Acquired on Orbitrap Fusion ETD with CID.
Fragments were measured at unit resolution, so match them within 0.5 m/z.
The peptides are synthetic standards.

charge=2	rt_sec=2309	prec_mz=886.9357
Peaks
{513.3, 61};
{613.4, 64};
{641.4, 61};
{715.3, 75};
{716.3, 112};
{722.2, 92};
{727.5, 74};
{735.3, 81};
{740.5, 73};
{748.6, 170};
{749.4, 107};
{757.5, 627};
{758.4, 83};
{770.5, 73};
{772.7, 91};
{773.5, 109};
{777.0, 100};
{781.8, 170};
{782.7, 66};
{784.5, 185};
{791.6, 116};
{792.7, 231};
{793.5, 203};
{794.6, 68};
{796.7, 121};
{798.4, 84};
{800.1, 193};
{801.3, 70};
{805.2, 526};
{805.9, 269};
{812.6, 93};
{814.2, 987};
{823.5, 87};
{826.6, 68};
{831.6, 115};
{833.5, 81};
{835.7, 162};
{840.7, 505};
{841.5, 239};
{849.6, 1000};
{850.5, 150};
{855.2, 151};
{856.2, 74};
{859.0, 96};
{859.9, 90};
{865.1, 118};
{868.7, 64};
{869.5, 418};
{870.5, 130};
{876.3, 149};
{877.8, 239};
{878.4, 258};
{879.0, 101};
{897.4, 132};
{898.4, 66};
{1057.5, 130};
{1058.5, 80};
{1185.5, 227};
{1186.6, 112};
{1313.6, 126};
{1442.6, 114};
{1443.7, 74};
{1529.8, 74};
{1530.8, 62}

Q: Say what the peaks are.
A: y9 = 716.3; y10 +C[Carbamidomethyl] = 876.3; b5 = 613.4; b6 +N = 727.5; b7 +G = 784.5; b8 +L = 897.4; b9 +C[Carbamidomethyl] = 1057.5; b11 +GA = 1185.5; b13 +GA = 1313.6; b14 +E = 1442.6; b15++ +A = 757.5; b16++ +L = 814.2; b17++ +A = 849.6; y6-H2O = 513.3; y8-H2O = 641.4; a8 = 869.5; parent-H2O++ = 877.8; b8 13C = 898.4; b9 13C = 1058.5; b11 13C = 1186.6; b14 13C = 1443.7

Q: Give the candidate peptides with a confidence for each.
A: LDLRDNGLC[Carbamidomethyl]GAGAEALAG
Certainty: near certain